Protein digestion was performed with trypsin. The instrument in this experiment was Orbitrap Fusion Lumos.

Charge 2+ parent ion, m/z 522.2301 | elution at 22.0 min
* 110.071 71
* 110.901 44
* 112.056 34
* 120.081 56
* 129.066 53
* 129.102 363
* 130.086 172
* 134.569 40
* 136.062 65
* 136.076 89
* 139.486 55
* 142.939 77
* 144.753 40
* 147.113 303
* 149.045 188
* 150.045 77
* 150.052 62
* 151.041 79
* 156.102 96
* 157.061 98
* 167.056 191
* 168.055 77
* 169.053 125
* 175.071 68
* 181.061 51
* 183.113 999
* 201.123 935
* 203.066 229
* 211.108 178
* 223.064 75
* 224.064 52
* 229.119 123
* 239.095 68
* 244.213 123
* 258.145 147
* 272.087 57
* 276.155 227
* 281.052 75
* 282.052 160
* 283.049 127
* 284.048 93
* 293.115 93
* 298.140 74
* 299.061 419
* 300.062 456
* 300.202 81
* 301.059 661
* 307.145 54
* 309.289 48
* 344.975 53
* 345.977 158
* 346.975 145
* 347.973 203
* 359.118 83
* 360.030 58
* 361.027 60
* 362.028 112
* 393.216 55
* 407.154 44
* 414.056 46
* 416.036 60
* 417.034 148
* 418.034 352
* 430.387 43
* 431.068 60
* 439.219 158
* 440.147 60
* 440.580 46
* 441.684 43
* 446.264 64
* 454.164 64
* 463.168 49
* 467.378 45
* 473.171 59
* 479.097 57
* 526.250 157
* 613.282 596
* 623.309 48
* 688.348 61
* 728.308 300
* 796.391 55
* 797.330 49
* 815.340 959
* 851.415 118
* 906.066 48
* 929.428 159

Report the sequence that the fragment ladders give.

The precursor at m/z 522.2301 with charge 2+ has a neutral mass of 1042.446 Da.

y ladder from the C-terminus, baseline water + proton = 19.018:
y1 147.113: +128.095 = K
y2 276.155: +129.042 = E
y3 439.219: +163.064 = Y
y4 526.250: +87.031 = S
y5 613.282: +87.032 = S
y6 728.308: +115.026 = D
y7 815.340: +87.032 = S
What is left from the last y ion to MH+: 228.11 = a gap that may be D + L/I, or E + V, or M + P (this step gives no order)

That gives [gap 228.11]SDSSYEK; these steps do not settle the rest.

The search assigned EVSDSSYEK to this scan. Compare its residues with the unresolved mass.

- EV: calculated 228.111, observed 228.11
The whole peptide comes to 1042.445 Da, against 1042.446 measured.

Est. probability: 0.99
Ions assigned: 129.102 (y1-H2O) | 130.086 (y1-NH3) | 136.076 (imm(Y)) | 147.113 (y1) | 201.123 (a2) | 211.108 (b2-H2O) | 229.119 (b2) | 258.145 (y2-H2O) | 276.155 (y2) | 298.140 (b3-H2O) | 307.145 (y5++) | 439.219 (y3) | 526.250 (y4) | 613.282 (y5) | 728.308 (y6) | 797.330 (y7-H2O) | 815.340 (y7)